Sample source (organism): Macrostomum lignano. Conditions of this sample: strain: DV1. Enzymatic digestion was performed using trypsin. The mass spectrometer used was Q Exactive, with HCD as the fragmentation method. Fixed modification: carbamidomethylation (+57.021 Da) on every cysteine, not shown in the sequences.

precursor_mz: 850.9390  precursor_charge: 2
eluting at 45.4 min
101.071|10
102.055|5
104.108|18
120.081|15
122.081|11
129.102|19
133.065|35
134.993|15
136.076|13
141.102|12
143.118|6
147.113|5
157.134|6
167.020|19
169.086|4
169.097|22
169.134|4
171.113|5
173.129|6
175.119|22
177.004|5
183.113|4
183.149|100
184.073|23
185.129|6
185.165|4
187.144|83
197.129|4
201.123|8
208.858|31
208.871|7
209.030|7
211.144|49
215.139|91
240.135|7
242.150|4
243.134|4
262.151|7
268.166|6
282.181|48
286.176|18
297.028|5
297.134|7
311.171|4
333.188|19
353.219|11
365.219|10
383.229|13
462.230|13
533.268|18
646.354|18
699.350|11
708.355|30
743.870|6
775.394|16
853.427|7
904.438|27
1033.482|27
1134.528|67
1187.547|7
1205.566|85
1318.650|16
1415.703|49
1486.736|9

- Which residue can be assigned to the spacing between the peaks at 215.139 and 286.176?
  The residue mass of alanine (A) is 71.037, which matches the gap of 71.037.

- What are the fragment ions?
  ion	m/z
y1 +R	175.119
y2 +S	262.151
y3 +A	333.188
y4 +E	462.230
y5 +A	533.268
y6 +L	646.354
y7 +E	775.394
y8 +E	904.438
y9 +E	1033.482
y10 +T	1134.528
y11 +A	1205.566
y12 +I	1318.650
y13 +P	1415.703
y13^2+	708.355
y14 +A	1486.736
y14^2+	743.870
b2 +TL	215.139
b3 +A	286.176
b4 +P	383.229
y11-18	1187.547
y13-18^2+	699.350
b2-18	197.129
b3-18	268.166
b4-18	365.219
a2	187.144
internal AP-28	141.102
internal LA-28	157.134
internal AP	169.097
internal PI-28	183.149
internal LA	185.129
internal PI	211.144
internal EL	243.134
internal LAP	282.181
internal APIA	353.219
imm(E)	102.055

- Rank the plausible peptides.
  TLAPIATEEELAEASR (prob. 0.99)

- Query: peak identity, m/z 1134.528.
  m/z 1134.528 is identified as y10, representing the last 10 residues (TEEELAEASR), charge 1+.

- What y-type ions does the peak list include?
  y1, y2, y3, y4, y5, y6, y7, y8, y9, y10, y11, y12, y13 and y14.